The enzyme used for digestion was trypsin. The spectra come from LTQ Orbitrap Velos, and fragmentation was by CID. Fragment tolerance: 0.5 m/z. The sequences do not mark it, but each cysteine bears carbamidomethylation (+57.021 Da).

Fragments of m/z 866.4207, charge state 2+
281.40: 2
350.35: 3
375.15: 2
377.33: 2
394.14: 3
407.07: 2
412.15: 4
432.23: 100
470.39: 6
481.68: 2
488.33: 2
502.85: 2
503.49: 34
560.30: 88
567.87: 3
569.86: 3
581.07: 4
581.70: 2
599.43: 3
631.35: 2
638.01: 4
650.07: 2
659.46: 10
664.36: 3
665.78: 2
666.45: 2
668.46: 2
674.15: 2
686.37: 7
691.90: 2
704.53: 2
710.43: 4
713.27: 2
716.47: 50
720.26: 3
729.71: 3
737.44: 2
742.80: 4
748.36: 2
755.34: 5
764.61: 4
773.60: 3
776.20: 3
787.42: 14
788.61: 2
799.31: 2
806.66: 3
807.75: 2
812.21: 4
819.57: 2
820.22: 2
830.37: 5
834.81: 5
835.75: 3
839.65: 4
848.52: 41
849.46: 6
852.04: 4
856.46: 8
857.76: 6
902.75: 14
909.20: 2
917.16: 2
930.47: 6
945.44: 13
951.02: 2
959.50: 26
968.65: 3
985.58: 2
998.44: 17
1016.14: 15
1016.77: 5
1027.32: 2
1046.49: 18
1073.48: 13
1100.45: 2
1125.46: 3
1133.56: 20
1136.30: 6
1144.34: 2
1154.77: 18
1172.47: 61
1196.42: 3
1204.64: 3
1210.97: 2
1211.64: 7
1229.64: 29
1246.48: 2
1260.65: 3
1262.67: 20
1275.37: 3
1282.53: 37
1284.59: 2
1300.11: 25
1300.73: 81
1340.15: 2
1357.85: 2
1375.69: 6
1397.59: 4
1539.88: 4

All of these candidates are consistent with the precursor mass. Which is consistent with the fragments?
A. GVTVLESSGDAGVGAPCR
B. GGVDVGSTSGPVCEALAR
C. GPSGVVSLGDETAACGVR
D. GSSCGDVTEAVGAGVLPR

Option: A; peptide: GVTVLESSGDAGVGAPCR.

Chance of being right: 0.99
Interpreted peaks: y3+ (432.23) | y4+ (503.49) | y5+ (560.30) | y6+ (659.46) | y7+ (716.47) | y8+ (787.42) | y9+ (902.75) | y10+ (959.50) | y11+ (1046.49) | y12+ (1133.56) | y13+ (1262.67) | y14+ (1375.69) | b5+ (470.39) | b6+ (599.43) | b7+ (686.37) | b8+ (773.60) | b9+ (830.37) | b10+ (945.44) | b12+ (1073.48) | b13+ (1172.47) | b14+ (1229.64) | b15+ (1300.73) | b16+ (1397.59) | b8-H2O+ (755.34) | b11-H2O+ (998.44) | b13-H2O+ (1154.77) | b14-H2O+ (1211.64) | b15-H2O+ (1282.53) | b17-H2O+ (1539.88)